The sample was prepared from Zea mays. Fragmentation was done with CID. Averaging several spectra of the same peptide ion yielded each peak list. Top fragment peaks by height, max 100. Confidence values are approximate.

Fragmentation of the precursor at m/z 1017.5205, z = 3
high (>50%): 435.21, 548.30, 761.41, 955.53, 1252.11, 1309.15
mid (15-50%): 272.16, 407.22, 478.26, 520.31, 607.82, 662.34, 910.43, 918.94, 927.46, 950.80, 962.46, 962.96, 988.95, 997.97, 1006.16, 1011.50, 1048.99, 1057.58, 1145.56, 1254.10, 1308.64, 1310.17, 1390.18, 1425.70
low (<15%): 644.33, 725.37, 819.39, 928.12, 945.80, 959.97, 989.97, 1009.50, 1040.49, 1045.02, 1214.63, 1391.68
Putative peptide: TVAYLNVDSAVAGHGFYASATPQLDELLK
Estimated probability: 0.90
Other candidates: n/a
Formula: C138H212N34O44; Monoisotopic mass: 3049.5397 Da; Backbone bonds with an ion: 10 of 28; Order not fixed by the main ion series: T1-V2, D8-A18, P22-K29
Explained peaks:
955.53,y8
435.21,b4
1252.11,y24++
548.30,b5
761.41,b7
1309.15,y25++ isotope
272.16,b3
607.82,y11++
662.34,b6
1145.56,y22++
1011.50,precursor-H2O+++
950.80,y27+++
1425.70,y27++
407.22,a4
918.94,b18++
520.31,a5
1390.18,y26++
962.96,b19++ isotope
1308.64,y25++
997.97,b20++
910.43,b18-NH3++
478.26,y8++
962.46,b19++
988.95,b20-H2O++
644.33,b6-H2O
1214.63,y11